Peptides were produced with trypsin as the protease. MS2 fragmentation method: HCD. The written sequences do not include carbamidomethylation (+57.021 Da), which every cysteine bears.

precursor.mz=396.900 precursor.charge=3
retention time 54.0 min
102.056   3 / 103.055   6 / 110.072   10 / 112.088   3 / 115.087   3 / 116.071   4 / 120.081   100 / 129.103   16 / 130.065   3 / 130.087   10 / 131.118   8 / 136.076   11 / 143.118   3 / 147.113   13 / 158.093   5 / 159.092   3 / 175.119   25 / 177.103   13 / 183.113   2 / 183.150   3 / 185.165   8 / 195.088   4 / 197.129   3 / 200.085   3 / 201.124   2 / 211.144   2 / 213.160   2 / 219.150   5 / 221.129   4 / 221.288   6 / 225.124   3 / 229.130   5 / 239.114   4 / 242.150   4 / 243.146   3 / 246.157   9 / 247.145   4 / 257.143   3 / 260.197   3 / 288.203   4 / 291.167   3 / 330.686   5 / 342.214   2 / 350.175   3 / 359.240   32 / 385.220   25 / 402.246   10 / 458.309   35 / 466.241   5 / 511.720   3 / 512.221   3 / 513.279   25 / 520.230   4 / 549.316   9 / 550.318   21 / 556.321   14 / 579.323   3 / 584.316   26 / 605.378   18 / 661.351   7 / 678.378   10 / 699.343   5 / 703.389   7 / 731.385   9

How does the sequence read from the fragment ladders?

Converting the precursor at m/z 396.900 (3+) to neutral mass gives 1187.678 Da.

y ions, from the C-terminus, starting at water plus a proton (19.018):
y1 175.119: +156.101 = R
y2 246.157: +71.038 = A
y3 359.240: +113.083 = L/I
y4 458.309: +99.069 = V
y5 605.378: +147.069 = F
MH+ - last y ion: 583.31 = an open gap

Stepping through the b ions from the N-terminus, beginning from a proton (1.007):
b(n) 385.220: +384.213 = an open gap
b(n) 513.279: +128.059 = Q
b(n) 584.316: +71.037 = A
b(n) 731.385: +147.069 = F

What the steps support is [384.213 Da]QAFVLAR; they leave the rest open. L = Leu or Ile.

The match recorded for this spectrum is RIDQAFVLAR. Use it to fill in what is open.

Gap 384.213 -> RID (384.212)
Its calculated mass is 1187.677 Da, and the precursor gives 1187.678.

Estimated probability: 0.99
Peak identities: [(112.09, "Imm-R-NH3"), (120.08, "Imm-F"), (158.09, "y1-NH3"), (175.12, "y1"), (185.17, "int VL-CO"), (213.16, "int VL"), (219.15, "int FV-CO"), (229.13, "y2-NH3"), (246.16, "y2"), (247.15, "int FV"), (257.14, "b4²⁺"), (342.21, "y3-NH3"), (359.24, "y3"), (385.22, "b3"), (458.31, "y4"), (513.28, "b4"), (556.32, "a5"), (584.32, "b5"), (605.38, "y5"), (703.39, "a6"), (731.39, "b6")]